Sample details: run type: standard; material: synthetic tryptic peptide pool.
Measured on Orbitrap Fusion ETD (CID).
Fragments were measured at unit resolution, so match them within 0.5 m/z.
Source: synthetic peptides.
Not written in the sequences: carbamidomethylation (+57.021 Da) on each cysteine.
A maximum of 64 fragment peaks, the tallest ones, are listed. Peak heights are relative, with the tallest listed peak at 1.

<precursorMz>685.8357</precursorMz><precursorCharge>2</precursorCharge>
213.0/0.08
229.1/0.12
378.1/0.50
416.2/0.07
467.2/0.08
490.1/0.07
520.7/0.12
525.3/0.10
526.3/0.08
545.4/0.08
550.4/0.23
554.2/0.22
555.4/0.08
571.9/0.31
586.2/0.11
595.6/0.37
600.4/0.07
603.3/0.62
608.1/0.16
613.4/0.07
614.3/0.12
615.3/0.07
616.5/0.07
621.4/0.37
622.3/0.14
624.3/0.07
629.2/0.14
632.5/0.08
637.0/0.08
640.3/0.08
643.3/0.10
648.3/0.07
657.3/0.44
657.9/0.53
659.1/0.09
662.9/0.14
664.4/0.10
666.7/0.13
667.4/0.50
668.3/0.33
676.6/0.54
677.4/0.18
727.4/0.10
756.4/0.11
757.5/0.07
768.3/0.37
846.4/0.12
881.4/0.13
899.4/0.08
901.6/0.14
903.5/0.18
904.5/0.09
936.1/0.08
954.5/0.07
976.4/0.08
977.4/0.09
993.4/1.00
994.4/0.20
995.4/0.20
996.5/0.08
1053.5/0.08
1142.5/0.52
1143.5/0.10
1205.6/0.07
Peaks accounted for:
b2 229.1
y3 378.1
b4 490.1
y4 525.3
y9^2 571.9
b5-NH3 586.2
b5 603.3
y5 640.3
prec-H2O^2 676.6
y6 768.3
b7 846.4
y7 881.4
b8-NH3 976.4
y8-H2O 977.4
b8 993.4
b8 M+1 994.4
y8 995.4
y8 M+1 996.5
y9 1142.5
y9 M+1 1143.5
b10 1205.6
Hits:
#1 VEFNLKDFPDF - 0.99
Modified residues: none
Elemental formula: C66H91N13O19
Calculated mass: 1369.6554 Da
Error: +1.0 ppm
Bonds covered: 8 of 10
Observed mass: 1369.657 Da
Cleavage: one end was not made by the enzyme
Order not fixed by the main ion series: V1-E2, P9-D10